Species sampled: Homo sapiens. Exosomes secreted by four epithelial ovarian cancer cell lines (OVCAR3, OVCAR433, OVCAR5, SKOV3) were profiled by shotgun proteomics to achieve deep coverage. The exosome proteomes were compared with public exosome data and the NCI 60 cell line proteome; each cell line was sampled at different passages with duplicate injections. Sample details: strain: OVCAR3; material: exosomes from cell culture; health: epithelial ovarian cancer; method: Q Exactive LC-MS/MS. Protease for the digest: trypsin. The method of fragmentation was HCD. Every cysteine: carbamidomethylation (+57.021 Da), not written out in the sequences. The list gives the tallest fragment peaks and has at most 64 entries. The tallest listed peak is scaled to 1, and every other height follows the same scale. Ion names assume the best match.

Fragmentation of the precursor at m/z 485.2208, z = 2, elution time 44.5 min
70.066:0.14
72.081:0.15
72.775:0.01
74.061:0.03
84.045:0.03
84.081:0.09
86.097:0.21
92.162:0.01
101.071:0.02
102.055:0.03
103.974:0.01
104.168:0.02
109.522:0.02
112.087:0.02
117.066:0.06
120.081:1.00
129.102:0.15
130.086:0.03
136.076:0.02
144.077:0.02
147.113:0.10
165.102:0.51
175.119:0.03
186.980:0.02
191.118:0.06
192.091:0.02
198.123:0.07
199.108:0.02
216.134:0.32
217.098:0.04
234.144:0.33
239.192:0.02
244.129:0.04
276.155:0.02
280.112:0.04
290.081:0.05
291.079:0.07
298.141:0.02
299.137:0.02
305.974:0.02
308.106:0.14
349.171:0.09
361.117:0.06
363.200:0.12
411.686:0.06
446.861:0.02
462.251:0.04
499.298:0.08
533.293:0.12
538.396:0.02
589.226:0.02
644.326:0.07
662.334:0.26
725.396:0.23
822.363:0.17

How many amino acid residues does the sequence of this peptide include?
Its length is 8 residues.

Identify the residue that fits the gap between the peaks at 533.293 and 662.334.
The difference is 129.041, which corresponds to glutamate (E), residue mass 129.043.

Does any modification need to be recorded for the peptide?
None to report.

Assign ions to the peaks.
147.11: y1+ +K; 234.14: y2+ +S; 349.17: y3+ +D; 462.25: y4+ +L; 533.29: y5+ +A; 662.33: y6+ +E; 822.36: y7+ +C; 411.69: y7++; 308.11: b2+ +FC; 129.10: y1-H2O+; 130.09: y1-NH3+; 216.13: y2-H2O+; 644.33: y6-H2O+; 280.11: a2+; 290.08: int(CE); 361.12: int(CEA); 84.05: imm E-H2O; 84.08: imm K-NH3; 86.10: imm L/I; 102.06: imm E; 120.08: imm F

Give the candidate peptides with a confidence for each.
{"FCEALDSK": "almost certain"}